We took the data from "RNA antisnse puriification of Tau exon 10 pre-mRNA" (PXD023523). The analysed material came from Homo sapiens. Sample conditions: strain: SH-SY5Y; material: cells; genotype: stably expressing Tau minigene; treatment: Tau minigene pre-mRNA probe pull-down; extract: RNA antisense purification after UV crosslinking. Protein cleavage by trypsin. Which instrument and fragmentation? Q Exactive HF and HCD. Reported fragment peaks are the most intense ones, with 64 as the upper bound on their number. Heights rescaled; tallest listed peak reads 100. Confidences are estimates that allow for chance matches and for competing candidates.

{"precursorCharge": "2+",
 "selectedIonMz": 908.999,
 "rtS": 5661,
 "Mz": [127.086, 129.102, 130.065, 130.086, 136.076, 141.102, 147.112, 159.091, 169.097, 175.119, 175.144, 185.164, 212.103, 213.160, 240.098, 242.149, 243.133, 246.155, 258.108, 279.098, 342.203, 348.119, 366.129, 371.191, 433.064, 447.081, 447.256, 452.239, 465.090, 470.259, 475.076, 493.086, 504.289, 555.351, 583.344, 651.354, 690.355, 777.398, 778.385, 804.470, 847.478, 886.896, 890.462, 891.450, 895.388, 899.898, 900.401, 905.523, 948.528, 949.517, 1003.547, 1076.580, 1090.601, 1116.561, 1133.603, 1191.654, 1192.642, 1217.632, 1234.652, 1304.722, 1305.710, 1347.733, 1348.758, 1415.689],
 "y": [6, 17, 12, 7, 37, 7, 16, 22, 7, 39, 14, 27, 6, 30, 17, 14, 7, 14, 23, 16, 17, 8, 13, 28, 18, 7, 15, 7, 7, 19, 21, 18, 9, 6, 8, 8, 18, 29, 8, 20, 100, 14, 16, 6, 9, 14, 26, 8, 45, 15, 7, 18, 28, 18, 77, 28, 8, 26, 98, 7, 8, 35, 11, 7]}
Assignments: {"175.119": "y1", "185.164": "a2", "213.160": "b2", "240.098": "internal EQ-H2O", "242.149": "internal QL", "243.133": "internal LE", "246.155": "y2", "258.108": "internal EQ", "342.203": "b3", "371.191": "internal LEQ", "470.259": "b4", "504.289": "y4", "555.351": "a5", "583.344": "b5", "651.354": "y5", "847.478": "y7", "948.528": "y8", "1076.580": "y9", "1133.603": "y10", "1217.632": "y11-NH3", "1234.652": "y11", "1347.733": "y12"}
Proposed sequence: VLEQLTGQTPVFSK(carb)AR (confidence 0.90)
Modifications: carbamylation on K14; Molecular formula: C80H133N23O25; Calculated monoisotopic mass: 1815.9843 Da; Bond coverage: 12 of 15; Protein: Large ribosomal subunit protein uL5 (RPL11, P62913); Location: 39-54; Precursor neutral mass: 1815.983 Da; Order taken from the database: V1-L2, P10-V11, S13-K14